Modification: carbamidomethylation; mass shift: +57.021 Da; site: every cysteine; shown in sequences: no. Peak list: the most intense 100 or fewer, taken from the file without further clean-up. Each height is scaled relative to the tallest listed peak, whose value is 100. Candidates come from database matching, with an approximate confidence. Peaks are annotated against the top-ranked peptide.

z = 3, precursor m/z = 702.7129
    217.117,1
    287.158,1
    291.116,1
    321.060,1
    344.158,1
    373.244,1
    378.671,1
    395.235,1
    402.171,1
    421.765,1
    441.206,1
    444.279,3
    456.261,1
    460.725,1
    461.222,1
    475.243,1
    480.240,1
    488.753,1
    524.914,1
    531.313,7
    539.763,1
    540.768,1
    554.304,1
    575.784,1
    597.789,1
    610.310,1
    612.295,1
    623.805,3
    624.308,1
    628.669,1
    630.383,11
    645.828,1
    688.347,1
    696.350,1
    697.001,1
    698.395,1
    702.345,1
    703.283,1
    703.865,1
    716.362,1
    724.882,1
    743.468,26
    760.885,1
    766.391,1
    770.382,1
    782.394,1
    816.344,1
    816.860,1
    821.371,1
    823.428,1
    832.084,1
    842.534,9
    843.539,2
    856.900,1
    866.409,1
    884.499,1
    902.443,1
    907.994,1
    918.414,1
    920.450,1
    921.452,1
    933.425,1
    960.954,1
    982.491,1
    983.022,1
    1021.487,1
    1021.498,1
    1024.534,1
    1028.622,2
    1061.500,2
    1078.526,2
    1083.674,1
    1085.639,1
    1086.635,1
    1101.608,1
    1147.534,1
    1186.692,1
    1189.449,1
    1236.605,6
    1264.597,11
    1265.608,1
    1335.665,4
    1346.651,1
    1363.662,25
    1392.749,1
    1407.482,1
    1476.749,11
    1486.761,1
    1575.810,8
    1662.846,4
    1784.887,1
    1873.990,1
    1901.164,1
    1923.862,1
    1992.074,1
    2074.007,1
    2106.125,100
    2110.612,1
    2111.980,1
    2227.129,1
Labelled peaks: 217.12 y2-NH3, 421.77 y8²⁺, 444.28 y4, 456.26 int GWVL, 460.73 b8²⁺, 531.31 y5, 539.76 b10²⁺, 623.81 b11-H2O²⁺, 624.31 b11-H2O²⁺ M+1, 630.38 y6, 743.47 y7, 821.37 b7, 842.53 y8, 843.54 y8 M+1, 902.44 b8-H2O, 920.45 b8, 1021.50 b9, 1028.62 y9, 1061.50 b10-NH3, 1078.53 b10, 1085.64 y10, 1086.64 y10 M+1, 1186.69 y11, 1236.61 a11, 1264.60 b11, 1265.61 b11 M+1, 1335.67 a12, 1346.65 b12-NH3, 1363.66 b12, 1476.75 b13, 1575.81 b14, 1662.85 b15, 1992.07 y17, 2106.13 parent
Assignment: GGPEK[+86.0368]HEVTGWVLVSPLSK
Confidence: 0.35
Could also be: other - 0.65
Neutral mass: 2105.117 Da

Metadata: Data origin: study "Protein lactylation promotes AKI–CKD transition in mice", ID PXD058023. Sample organism: Mus musculus. Sample conditions: material: kidney. For digestion, trypsin was used. Note that the instrument was timsTOF Pro. Where isotope peaks gave a fragment's charge, it was converted to its singly charged m/z.